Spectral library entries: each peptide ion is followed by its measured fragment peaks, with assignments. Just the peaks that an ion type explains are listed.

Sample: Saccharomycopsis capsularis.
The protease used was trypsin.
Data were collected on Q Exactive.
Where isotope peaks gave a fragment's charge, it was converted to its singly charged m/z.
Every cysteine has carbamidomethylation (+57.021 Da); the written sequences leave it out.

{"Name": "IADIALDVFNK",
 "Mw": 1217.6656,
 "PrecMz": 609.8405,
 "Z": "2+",
 "ions": [[120.080, 64, "imm(F)"], [129.102, 27, "y1-H2O"], [130.086, 15, "y1-NH3"], [147.112, 20, "y1"], [157.133, 60, "a2"], [185.128, 48, "b2"], [261.155, 23, "y2"], [300.154, 100, "b3"], [328.185, 11, "internal LDV"], [371.188, 21, "internal ADIA"], [391.194, 6, "y3-NH3"], [408.222, 27, "y3"], [507.289, 15, "y4"], [622.316, 18, "y5"], [735.400, 14, "y6"], [806.433, 38, "y7"], [919.517, 6, "y8"], [1034.543, 23, "y9"], [1105.574, 11, "y10"]]}
Chance of being right: 99%

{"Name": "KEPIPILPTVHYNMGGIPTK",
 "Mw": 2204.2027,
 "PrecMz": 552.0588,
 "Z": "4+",
 "ions": [[110.071, 41, "imm(H)"], [115.050, 7, "internal GG"], [129.102, 46, "y1-H2O"], [130.086, 19, "y1-NH3"], [136.075, 35, "imm(Y)"], [143.117, 9, "internal GI-CO"], [147.112, 35, "y1"], [171.112, 14, "internal GI"], [173.127, 11, "internal TV-CO"], [181.096, 19, "internal PT-H2O"], [183.149, 28, "internal PI-CO"], [199.107, 16, "internal PT"], [199.179, 17, "internal IL-CO"], [201.122, 10, "internal TV"], [211.143, 19, "internal PI"], [227.174, 7, "internal IL"], [237.134, 6, "internal VH"], [240.134, 7, "b2-H2O"], [248.159, 17, "y2"], [258.144, 29, "b2"], [301.128, 7, "internal HY"], [327.201, 6, "a3"], [345.212, 66, "y3"], [355.195, 7, "b3"], [435.234, 7, "internal PTVH"], [468.280, 100, "b4"], [565.330, 21, "b5"], [572.335, 7, "y6"], [678.414, 50, "b6"], [707.860, 23, "y13^2+"], [808.439, 7, "b14-H2O^2+"], [980.483, 8, "y9"], [1117.536, 26, "y10"]]}
Chance of being right: 99%

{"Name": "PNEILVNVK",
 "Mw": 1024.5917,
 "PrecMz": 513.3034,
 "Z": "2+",
 "ions": [[102.055, 7, "imm(E)"], [129.102, 42, "y1-H2O"], [130.086, 31, "y1-NH3"], [147.112, 64, "y1"], [184.107, 25, "a2"], [185.164, 9, "internal LV-CO"], [186.123, 20, "internal VN-CO"], [195.076, 12, "b2-NH3"], [212.102, 100, "b2"], [213.160, 13, "internal LV"], [214.118, 29, "internal VN"], [226.082, 9, "internal NE-H2O"], [227.175, 10, "internal IL"], [244.092, 27, "internal NE"], [246.180, 25, "y2"], [324.117, 19, "b3-NH3"], [327.202, 36, "internal LVN"], [341.145, 71, "b3"], [343.198, 19, "y3-NH3"], [356.219, 8, "internal EIL"], [357.175, 30, "internal NEI"], [360.223, 54, "y3"], [437.204, 14, "b4-NH3"], [454.230, 16, "b4"], [459.291, 58, "y4"], [470.262, 14, "internal NEIL"], [567.312, 8, "b5"], [572.375, 79, "y5"], [685.459, 25, "y6"], [814.497, 34, "y7"], [928.541, 49, "y8"]]}
Chance of being right: 99%